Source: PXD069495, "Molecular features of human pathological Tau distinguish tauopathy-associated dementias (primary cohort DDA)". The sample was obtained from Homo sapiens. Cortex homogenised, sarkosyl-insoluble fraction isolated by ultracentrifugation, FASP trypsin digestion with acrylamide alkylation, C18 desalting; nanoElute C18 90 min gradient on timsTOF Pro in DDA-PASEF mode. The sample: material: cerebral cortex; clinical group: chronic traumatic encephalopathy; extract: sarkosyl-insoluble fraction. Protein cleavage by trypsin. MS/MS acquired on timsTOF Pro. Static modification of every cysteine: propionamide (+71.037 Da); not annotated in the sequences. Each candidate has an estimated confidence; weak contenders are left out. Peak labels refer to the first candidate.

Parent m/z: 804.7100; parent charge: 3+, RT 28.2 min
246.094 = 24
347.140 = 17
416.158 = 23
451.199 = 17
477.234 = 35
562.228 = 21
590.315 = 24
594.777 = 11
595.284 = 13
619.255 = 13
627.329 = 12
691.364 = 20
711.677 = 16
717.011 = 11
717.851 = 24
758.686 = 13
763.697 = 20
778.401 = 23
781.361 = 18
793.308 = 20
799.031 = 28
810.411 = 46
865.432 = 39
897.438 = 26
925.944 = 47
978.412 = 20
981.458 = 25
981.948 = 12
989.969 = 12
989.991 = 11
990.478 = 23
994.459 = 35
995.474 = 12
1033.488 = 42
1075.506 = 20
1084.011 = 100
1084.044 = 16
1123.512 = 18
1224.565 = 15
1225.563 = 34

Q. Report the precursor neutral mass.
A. Subtract 1.00728 from the m/z and multiply the result by 3: 2411.108 Da.

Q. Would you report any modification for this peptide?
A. No modification to report.

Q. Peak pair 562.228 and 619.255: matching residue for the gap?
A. A difference of 57.027 is observed; it matches glycine (G), residue mass 57.021.

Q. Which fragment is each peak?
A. 246.094: b2; 347.140: b3; 416.158: b4-H2O; 477.234: y5; 562.228: b5; 590.315: y6; 594.777: b11^2; 595.284: b11^2 13C; 619.255: b6; 691.364: y7; 717.851: y14^2; 778.401: y8; 793.308: b7; 799.031: prec-NH3^3; 810.411: y16^2; 865.432: y9; 897.438: y17^2; 925.944: y18^2; 978.412: b9; 981.458: y19-NH3^2; 989.969: y19^2; 990.478: y19^2 13C; 994.459: y10; 1033.488: y20^2; 1075.506: y21-NH3^2; 1084.011: y21^2; 1123.512: y11; 1224.565: y12

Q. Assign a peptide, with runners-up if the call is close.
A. ACTSQGCGKPITEESSTLGEGSK
Confidence in the match: almost certain, 99%
Other contenders: nothing close

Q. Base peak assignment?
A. Ion: y21^2. m/z: 1084.011. Corresponds to the last 21 residues (TSQGCGKPITEESSTLGEGSK), charge 2+.

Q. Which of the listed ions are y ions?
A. y5, y6, y7, y8, y9, y10, y11, y12, y14, y16, y17, y18, y19, y20 and y21.

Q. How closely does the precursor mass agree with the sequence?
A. Using the theoretical m/z of 804.7054, one obtains an error of +5.7 ppm.

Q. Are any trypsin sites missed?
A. None.